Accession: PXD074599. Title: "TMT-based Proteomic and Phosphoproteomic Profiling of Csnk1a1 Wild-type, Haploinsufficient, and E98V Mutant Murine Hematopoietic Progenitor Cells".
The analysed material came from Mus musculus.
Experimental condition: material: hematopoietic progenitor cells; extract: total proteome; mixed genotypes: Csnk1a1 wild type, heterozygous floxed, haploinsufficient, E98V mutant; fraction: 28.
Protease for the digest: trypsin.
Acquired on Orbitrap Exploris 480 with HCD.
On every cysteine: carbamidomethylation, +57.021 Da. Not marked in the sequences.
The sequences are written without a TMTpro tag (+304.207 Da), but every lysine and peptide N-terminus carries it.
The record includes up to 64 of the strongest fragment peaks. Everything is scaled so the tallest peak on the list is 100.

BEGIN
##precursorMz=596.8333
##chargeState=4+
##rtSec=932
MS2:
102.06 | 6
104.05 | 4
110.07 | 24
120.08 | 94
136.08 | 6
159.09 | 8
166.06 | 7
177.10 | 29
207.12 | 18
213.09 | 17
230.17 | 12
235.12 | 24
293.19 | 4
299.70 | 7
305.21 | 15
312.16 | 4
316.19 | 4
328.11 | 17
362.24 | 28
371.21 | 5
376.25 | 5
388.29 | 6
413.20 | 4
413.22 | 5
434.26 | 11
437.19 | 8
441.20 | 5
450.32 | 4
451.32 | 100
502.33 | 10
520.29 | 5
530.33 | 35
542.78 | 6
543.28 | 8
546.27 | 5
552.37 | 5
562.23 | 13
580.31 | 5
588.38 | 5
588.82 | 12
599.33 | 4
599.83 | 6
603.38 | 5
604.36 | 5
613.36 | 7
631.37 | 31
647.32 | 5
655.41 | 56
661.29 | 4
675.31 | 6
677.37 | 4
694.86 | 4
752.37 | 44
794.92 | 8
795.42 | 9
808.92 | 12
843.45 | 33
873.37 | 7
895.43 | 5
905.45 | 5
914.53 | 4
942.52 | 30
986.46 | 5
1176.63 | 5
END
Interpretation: GPATPDVPHPDDLIGFK
Assignment confidence: confident, 99%
Modified residues: only the fixed ones | Elemental formula: C97[13C]14H172N22[15N]4O31 | Calculated mass: 2383.3033 Da | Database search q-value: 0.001
Peak assignments: {"451.32": "y1", "299.70": "y2++", "655.41": "y3", "362.24": "b1", "530.33": "b3", "631.37": "b4", "843.45": "b6", "942.52": "b7", "1176.63": "b9", "588.82": "b9++", "694.86": "b11++", "752.37": "b12++", "808.92": "b13++", "613.36": "b4-H2O", "502.33": "a3", "603.38": "a4", "914.53": "a7", "207.12": "internal PH-CO", "213.09": "internal PD", "235.12": "internal PH", "312.16": "internal PDV", "328.11": "internal PDD", "413.20": "internal TPDV", "441.20": "internal PDDL", "546.27": "internal PDVPH", "562.23": "internal PHPDD", "675.31": "internal PHPDDL", "110.07": "imm H", "120.08": "imm F", "305.21": "tag ion"}